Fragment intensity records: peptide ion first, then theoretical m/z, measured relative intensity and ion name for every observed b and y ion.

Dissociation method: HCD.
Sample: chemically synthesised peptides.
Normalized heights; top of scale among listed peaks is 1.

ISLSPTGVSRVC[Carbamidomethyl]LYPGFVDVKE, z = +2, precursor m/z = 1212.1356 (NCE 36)
201.12: 0.464 = b2
276.16: 1.000 = y2
375.22: 0.302 = y3
490.25: 0.188 = y4
589.32: 0.079 = y5
629.33: 0.061 = b12²⁺
890.46: 0.215 = y8
998.56: 0.109 = b10
1053.53: 0.085 = y9
1097.63: 0.059 = b11
1257.66: 0.107 = b12
1370.75: 0.174 = b13
1533.81: 0.487 = b14
1687.88: 0.082 = b16

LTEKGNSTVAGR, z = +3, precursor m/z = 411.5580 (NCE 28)
175.12: 0.103 = y1
201.63: 0.062 = y4²⁺
215.14: 0.172 = b2
232.14: 0.160 = y2
303.18: 1.000 = y3
365.69: 0.044 = b7²⁺
402.25: 0.832 = y4
416.21: 0.036 = b8²⁺
445.25: 0.336 = y9²⁺
501.27: 0.091 = b10²⁺
503.29: 0.183 = y5
509.77: 0.318 = y10²⁺
560.29: 0.877 = y11²⁺
590.33: 0.093 = y6
643.34: 0.055 = b6
704.37: 0.055 = y7
730.37: 0.080 = b7
761.39: 0.320 = y8
831.42: 0.100 = b8
889.48: 0.051 = y9

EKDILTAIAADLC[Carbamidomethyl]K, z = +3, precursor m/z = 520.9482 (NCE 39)
147.11: 0.117 = y1
258.14: 0.104 = b2
268.13: 0.005 = y4²⁺
307.14: 0.941 = y2
339.17: 0.006 = y6²⁺
350.70: 0.007 = b6²⁺
373.17: 0.114 = b3
386.22: 0.009 = b7²⁺
395.71: 0.004 = y7²⁺
420.23: 0.420 = y3
486.26: 0.103 = b4
535.25: 0.408 = y4
599.34: 0.061 = b5
606.29: 0.632 = y5
677.33: 1.000 = y6
700.39: 0.043 = b6
771.42: 0.216 = b7
790.41: 0.167 = y7
861.45: 0.057 = y8
884.51: 0.018 = b8
962.50: 0.018 = y9

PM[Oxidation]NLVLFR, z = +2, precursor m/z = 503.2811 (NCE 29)
175.12: 0.141 = y1
245.10: 0.430 = b2
322.19: 0.111 = y2
359.14: 0.149 = b3
435.27: 0.292 = y3
454.75: 0.052 = y7²⁺
472.22: 0.133 = b4
534.34: 0.428 = y4
571.29: 0.056 = b5
647.42: 0.220 = y5
684.37: 0.028 = b6
761.47: 1.000 = y6
831.44: 0.007 = b7
908.50: 0.311 = y7

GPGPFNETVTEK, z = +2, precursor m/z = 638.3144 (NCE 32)
147.11: 0.866 = y1
155.08: 1.000 = b2
212.10: 0.595 = b3
377.20: 0.278 = y3
609.80: 0.391 = y11²⁺
706.36: 0.232 = y6
820.40: 0.243 = y7
1064.53: 0.288 = y9
1121.55: 0.418 = y10

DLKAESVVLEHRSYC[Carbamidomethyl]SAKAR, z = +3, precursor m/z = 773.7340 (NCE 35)
175.12: 0.359 = y1
229.12: 0.077 = b2
246.16: 0.032 = y2
357.21: 0.042 = b3
428.25: 0.200 = b4
445.29: 0.022 = y4
532.32: 0.018 = y5
549.78: 0.035 = y9²⁺
557.29: 0.074 = b5
618.31: 0.455 = y10²⁺
644.33: 0.023 = b6
682.83: 0.083 = y11²⁺
692.35: 0.094 = y6
739.37: 0.178 = y12²⁺
788.90: 0.285 = y13²⁺
838.44: 0.172 = y14²⁺
881.95: 0.519 = y15²⁺
942.45: 0.081 = y8
946.48: 0.639 = y16²⁺
973.48: 0.154 = b17²⁺
981.99: 1.000 = y17²⁺
1037.52: 0.042 = b18²⁺
1046.04: 0.159 = y18²⁺

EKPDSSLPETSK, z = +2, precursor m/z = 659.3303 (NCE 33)
147.11: 0.048 = y1
234.14: 0.072 = y2
258.14: 0.038 = b2
335.19: 0.117 = y3
355.20: 0.016 = b3
470.22: 0.016 = b4
492.24: 0.006 = b9²⁺
530.76: 0.490 = y10²⁺
557.26: 0.006 = b5
561.29: 0.763 = y5
594.81: 0.102 = y11²⁺
644.29: 0.005 = b6
674.37: 0.085 = y6
757.37: 0.020 = b7
761.40: 0.082 = y7
848.44: 0.243 = y8
854.43: 0.002 = b8
963.46: 0.169 = y9
983.47: 0.009 = b9
1060.52: 1.000 = y10
1084.52: 0.005 = b10
1171.55: 0.002 = b11

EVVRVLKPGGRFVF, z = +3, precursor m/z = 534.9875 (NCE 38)
166.09: 0.168 = y1
229.12: 0.087 = b2
242.65: 0.012 = b4²⁺
265.15: 0.017 = y2
292.18: 0.006 = b5²⁺
328.19: 0.020 = b3
390.21: 0.648 = y7²⁺
412.22: 0.002 = y3
412.77: 0.003 = b7²⁺
454.26: 0.023 = y8²⁺
461.30: 0.039 = b8²⁺
484.29: 0.250 = b4
568.32: 0.010 = y4
583.36: 0.185 = b5
625.35: 0.073 = y5
638.39: 0.025 = y11²⁺
669.90: 0.013 = b12²⁺
682.37: 0.627 = y6
687.92: 0.139 = y12²⁺
696.44: 0.198 = b6
719.44: 0.006 = b13²⁺
737.46: 0.033 = y13²⁺
779.42: 1.000 = y7
824.54: 0.360 = b7
907.51: 0.038 = y8
1020.60: 0.007 = y9
1119.67: 0.005 = y10

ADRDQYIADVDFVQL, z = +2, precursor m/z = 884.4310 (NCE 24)
132.10: 0.014 = y1
187.07: 0.007 = b2
260.16: 0.995 = y2
343.17: 0.017 = b3
359.23: 0.245 = y3
431.71: 0.017 = b7²⁺
458.20: 0.032 = b4
467.22: 0.013 = b8²⁺
506.30: 0.067 = y4
524.74: 0.144 = b9²⁺
574.27: 0.130 = b10²⁺
586.26: 0.079 = b5
621.32: 0.073 = y5
631.79: 0.735 = b11²⁺
705.32: 0.502 = b12²⁺
720.39: 0.036 = y6
749.32: 0.156 = b6
754.85: 0.223 = b13²⁺
818.88: 0.167 = b14²⁺
835.42: 0.029 = y7
862.41: 0.471 = b7
906.46: 0.074 = y8
933.44: 0.262 = b8
1019.54: 0.024 = y9
1048.47: 0.249 = b9
1147.54: 0.359 = b10
1182.60: 0.008 = y10
1262.56: 0.476 = b11
1409.63: 0.486 = b12
1508.70: 1.000 = b13
1636.76: 0.008 = b14

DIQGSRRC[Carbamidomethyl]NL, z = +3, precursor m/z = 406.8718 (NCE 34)
132.10: 0.061 = y1
229.12: 0.058 = b2
246.14: 0.007 = y2
403.21: 0.013 = y6²⁺
406.18: 0.008 = y3
407.22: 0.021 = b7²⁺
431.72: 0.309 = y7²⁺
487.24: 0.330 = b8²⁺
495.75: 1.000 = y8²⁺
501.23: 0.031 = b5
544.26: 0.008 = b9²⁺
552.29: 0.027 = y9²⁺
562.28: 0.015 = y4